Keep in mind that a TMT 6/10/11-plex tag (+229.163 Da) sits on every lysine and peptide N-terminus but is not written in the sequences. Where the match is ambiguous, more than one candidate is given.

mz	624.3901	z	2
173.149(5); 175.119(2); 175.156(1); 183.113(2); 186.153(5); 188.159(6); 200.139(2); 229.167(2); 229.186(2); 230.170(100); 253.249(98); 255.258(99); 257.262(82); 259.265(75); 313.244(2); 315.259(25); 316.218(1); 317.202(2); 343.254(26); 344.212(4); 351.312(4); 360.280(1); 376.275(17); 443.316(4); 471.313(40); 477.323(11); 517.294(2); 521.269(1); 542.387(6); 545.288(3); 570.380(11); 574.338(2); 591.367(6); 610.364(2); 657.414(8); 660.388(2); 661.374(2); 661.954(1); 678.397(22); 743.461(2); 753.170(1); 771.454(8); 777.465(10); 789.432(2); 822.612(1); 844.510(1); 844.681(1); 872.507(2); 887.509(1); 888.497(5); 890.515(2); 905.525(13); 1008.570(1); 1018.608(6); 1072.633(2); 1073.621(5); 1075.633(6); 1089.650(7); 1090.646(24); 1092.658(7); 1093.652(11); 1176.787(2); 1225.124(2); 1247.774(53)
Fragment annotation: 376.275 y1, 477.323 y2, 591.367 y3, 678.397 y4, 777.465 y5, 905.525 y6, 343.254 b1, 471.313 b2, 570.380 b3, 657.414 b4, 771.454 b5, 872.507 b6, 574.338 y3-NH3, 660.388 y4-H2O, 661.374 y4-NH3, 887.509 y6-H2O, 888.497 y6-NH3, 315.259 a1, 443.316 a2, 542.387 a3, 743.461 a5, 844.510 a6, 1247.774 parent, 230.170 tag ion
Peptide matches:
1. IQVSNTK 99%
Mods: only the fixed ones; Formula: C49[13C]8H100N12[15N]2O16; Explained intensity: 44%; Backbone bonds with an ion: 6 of 6; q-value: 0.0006; Stretches of unproven order: none

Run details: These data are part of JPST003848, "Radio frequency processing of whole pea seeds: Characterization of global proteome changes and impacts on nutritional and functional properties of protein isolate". Sampled organism(s): Lathyrus oleraceus subsp. oleraceus. Recorded for this sample: material: seed protein isolate. The digesting enzyme was trypsin. Spectra from Q Exactive.